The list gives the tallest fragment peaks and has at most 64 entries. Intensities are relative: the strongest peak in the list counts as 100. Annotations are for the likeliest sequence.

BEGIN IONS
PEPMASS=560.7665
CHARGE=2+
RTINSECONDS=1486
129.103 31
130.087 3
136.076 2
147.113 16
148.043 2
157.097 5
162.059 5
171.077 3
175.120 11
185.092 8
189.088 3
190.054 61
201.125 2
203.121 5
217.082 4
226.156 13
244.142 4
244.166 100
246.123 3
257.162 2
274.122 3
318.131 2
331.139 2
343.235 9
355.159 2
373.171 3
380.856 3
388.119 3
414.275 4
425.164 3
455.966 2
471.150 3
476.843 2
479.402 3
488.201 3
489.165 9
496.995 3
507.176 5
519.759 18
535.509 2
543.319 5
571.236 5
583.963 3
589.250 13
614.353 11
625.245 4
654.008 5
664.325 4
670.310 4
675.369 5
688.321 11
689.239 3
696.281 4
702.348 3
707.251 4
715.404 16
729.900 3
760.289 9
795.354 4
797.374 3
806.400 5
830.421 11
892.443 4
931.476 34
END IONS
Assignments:
147.113 y1+ +K
244.166 y2+ +P
343.235 y3+ +V
414.275 y4+ +A
543.319 y5+ +E
614.353 y6+ +A
715.404 y7+ +T
830.421 y8+ +D
931.476 y9+ +T
190.054 b1+ +(ac)-M(ox)
507.176 b4+ +TDT
707.251 b6+ +AE
129.103 y1-H2O+
130.087 y1-NH3+
226.156 y2-H2O+
388.119 b3-H2O+
489.165 b4-H2O+
689.239 b6-H2O+
760.289 b7-H2O+
162.059 a1+
189.088 internal TD-CO
217.082 internal TD
318.131 internal TDT
373.171 internal TAEA
Proposed sequence: (ac)-M(ox)TDTAEAVPK (0.99)
Formula: C46H77N11O19S
Calculated monoisotopic mass: 1119.5118 Da
Bond coverage: 9 of 9
Protein: RNA guanine-N7 methyltransferase activating subunit (RAMAC, Q9BTL3)
Residues: 1-10
Order not shown by the fragments: none

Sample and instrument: Species: Homo sapiens. Digest: trypsin. The experiment used HCD for fragmentation.